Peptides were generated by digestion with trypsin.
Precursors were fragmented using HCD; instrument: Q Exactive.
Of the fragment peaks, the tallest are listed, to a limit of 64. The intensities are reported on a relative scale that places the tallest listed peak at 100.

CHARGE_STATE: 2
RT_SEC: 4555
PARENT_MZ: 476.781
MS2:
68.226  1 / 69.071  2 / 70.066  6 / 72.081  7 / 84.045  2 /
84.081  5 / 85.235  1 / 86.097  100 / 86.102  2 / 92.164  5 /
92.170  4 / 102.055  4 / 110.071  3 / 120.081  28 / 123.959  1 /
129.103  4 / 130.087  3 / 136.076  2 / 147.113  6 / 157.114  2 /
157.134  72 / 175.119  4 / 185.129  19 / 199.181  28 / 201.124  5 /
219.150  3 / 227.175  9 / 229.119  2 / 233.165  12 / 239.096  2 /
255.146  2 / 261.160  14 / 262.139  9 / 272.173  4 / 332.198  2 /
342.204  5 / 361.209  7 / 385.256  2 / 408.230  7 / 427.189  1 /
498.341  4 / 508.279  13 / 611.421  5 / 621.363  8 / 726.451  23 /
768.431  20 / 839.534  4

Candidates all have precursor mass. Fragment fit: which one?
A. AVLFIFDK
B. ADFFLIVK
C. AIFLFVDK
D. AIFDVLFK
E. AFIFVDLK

AIFLFVDK (C). b and y ions matched: 2 for A, 1 for B, 8 for C, 5 for D and 3 for E.

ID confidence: 99%
Matched peaks: 147.113 = y1+ +K | 262.139 = y2+ +D | 361.209 = y3+ +V | 508.279 = y4+ +F | 621.363 = y5+ +L | 768.431 = y6+ +F | 185.129 = b2+ +AI | 332.198 = b3+ +F | 129.103 = y1-H2O+ | 130.087 = y1-NH3+ | 157.134 = a2+ | 233.165 = int(IF-CO) | 261.160 = int(IF) | 408.230 = int(FLF) | 72.081 = V immonium | 84.081 = K-NH3 immonium | 86.097 = L/I immonium | 120.081 = F immonium
Likely also present: IIDLIIPR [z=2] - 175.119 = y1+ | 227.175 = b2+ | 272.173 = y2+ | 342.204 = b3+ | 385.256 = y3+ | 498.341 = y4+ | 611.421 = y5+ | 726.451 = y6+ | 839.534 = y7+